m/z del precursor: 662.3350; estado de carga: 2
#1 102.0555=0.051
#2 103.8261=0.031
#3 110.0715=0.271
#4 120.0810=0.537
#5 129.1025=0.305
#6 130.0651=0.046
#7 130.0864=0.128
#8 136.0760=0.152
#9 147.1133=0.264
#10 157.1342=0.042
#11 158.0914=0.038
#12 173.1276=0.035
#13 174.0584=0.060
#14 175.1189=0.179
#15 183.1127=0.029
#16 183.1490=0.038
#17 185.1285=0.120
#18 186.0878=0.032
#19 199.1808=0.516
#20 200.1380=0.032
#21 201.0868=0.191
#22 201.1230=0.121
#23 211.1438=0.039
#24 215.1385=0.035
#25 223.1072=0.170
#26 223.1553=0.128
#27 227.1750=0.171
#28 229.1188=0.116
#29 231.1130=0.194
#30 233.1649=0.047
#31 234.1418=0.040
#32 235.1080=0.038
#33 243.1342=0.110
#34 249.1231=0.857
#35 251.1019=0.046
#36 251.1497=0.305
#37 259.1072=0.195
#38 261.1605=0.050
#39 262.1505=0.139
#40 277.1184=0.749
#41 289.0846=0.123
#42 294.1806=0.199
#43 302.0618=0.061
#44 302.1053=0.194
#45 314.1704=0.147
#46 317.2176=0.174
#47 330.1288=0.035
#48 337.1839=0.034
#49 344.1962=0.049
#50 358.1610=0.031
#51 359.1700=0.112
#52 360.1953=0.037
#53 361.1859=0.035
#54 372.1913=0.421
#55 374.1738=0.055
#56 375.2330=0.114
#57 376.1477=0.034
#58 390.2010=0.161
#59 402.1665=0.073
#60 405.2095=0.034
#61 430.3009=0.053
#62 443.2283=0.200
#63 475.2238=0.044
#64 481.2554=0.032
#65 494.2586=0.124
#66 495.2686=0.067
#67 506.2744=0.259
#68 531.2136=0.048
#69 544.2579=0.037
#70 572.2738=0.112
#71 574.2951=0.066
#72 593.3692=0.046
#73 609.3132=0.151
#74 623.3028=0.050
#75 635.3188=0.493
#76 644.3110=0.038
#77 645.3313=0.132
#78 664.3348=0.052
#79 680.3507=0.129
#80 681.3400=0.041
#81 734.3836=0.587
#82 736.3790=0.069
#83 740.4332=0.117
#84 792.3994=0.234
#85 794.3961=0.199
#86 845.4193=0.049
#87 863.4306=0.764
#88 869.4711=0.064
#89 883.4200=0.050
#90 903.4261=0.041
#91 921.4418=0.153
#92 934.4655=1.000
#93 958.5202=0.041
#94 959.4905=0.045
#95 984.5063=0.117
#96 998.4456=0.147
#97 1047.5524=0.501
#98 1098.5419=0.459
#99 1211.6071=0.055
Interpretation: EFLAEVEMLSR
Probability: 0.80
Other candidates: EFIAEVEMLSR 0.20
The I/L forms fit the peaks equally well.
Ions assigned, assuming the first: 102.06 a1 | 120.08 imm. F | 157.13 int(LA-CO) | 158.09 y1-NH3 | 173.13 int(LS-CO) | 175.12 y1 | 183.11 int(LS-H2O) | 185.13 int(LA) | 201.09 int(AE) | 201.12 int(LS) | 229.12 int(EV) | 233.16 int(FL-CO) | 249.12 a2 | 259.11 b2-H2O | 261.16 int(FL) | 262.15 y2 | 277.12 b2 | 314.17 int(LAE) | 358.16 int(EVE) | 372.19 b3-H2O | 374.17 int(EML) | 375.23 y3 | 390.20 b3 | 443.23 b4-H2O | 506.27 y4 | 572.27 b5-H2O | 635.32 y5 | 734.38 y6 | 845.42 y7-H2O | 863.43 y7 | 934.47 y8 | 1047.55 y9

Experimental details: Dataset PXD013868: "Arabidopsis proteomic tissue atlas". The sample was prepared from Arabidopsis thaliana. The sample: strain: Columbia-0; genotype: wild type. Enzyme: trypsin. Mass spectrometer Q Exactive HF, fragmentation HCD.